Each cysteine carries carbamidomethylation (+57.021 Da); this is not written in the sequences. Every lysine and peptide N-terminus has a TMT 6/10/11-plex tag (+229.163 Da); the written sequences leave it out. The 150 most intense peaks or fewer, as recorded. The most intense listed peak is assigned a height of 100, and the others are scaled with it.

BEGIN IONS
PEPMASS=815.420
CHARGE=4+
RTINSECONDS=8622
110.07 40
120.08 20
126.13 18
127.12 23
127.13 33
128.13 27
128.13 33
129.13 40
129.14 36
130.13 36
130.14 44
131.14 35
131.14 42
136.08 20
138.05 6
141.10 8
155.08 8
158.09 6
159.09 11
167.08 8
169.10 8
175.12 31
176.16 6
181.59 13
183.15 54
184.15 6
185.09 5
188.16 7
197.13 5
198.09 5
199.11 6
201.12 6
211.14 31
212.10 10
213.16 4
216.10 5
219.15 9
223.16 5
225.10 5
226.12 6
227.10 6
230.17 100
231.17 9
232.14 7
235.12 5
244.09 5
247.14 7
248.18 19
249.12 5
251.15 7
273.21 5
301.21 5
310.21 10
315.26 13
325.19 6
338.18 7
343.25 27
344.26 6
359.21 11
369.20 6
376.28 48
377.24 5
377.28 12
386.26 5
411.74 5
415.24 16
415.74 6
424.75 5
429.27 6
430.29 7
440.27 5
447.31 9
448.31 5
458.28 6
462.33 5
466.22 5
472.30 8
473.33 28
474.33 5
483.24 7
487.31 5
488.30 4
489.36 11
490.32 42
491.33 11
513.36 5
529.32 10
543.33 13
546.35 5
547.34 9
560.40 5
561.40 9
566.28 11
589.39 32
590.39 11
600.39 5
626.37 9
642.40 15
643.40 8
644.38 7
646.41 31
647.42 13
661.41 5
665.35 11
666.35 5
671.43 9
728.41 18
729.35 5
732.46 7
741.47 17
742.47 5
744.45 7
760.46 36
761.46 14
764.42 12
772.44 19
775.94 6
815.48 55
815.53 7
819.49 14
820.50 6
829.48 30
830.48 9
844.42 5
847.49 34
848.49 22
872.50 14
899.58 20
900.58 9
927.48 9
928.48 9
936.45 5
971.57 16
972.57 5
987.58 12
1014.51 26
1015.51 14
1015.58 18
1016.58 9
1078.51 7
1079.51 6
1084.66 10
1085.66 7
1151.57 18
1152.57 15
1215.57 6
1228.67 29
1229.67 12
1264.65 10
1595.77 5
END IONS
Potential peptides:
1. IFVGNSPAPIVFENTDLHSYVVM(ox)NHGR, probability 99%
Mods: oxidation on M23
Elemental formula: C144[13C]4H225N38[15N]O42S
Bonds covered: 14 of 26
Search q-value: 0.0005
Precursor neutral mass: 3257.651 Da
Assigned peaks: imm(H) at 110.07, imm(F) at 120.08, reporter at 126.13, reporter at 127.12, reporter at 127.13, reporter at 128.13, reporter at 128.13, reporter at 129.13, reporter at 129.14, reporter at 130.13, reporter at 130.14, reporter at 131.14, reporter at 131.14, imm(Y) at 136.08, y1-17 at 158.09, y1 at 175.12, intact tag at 230.17, intact tag isotope at 231.17, y2 at 232.14, int(PIV) at 310.21, a1 at 315.26, int(LHS) at 338.18, b1 at 343.25, b1 isotope at 344.26, y3 at 369.20, a2 at 462.33, y4-17 at 466.22, y4 at 483.24, b2 at 490.32, b2 isotope at 491.33, a3 at 561.40, y5-64 at 566.28, b3 at 589.39, b3 isotope at 590.39, b4 at 646.41, b4 isotope at 647.42, y6-64 at 665.35, y6-64 isotope at 666.35, y6 at 729.35, a5 at 732.46, b5 at 760.46, b5 isotope at 761.46, y7-64 at 764.42, a6 at 819.49, a6 isotope at 820.50, b6-18 at 829.48, b6-18 isotope at 830.48, b6 at 847.49, b6 isotope at 848.49, y8-64 at 927.48, y8-64 isotope at 928.48, a8 at 987.58, y9-64 at 1014.51, y9-64 isotope at 1015.51, b8 at 1015.58, b8 isotope at 1016.58, y9 at 1078.51, y9 isotope at 1079.51, y10-64 at 1151.57, y10-64 isotope at 1152.57, y10 at 1215.57, y11-64 at 1264.65

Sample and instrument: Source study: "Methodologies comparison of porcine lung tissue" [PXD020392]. Sample from Sus scrofa domesticus. Conditions of this sample: material: lung tissue; tmt mix: control and hydrogen sulfide inhalation lung samples; fraction: fraction 4. Proteins were digested with trypsin. Instrument = Orbitrap Fusion Lumos; fragmentation = HCD.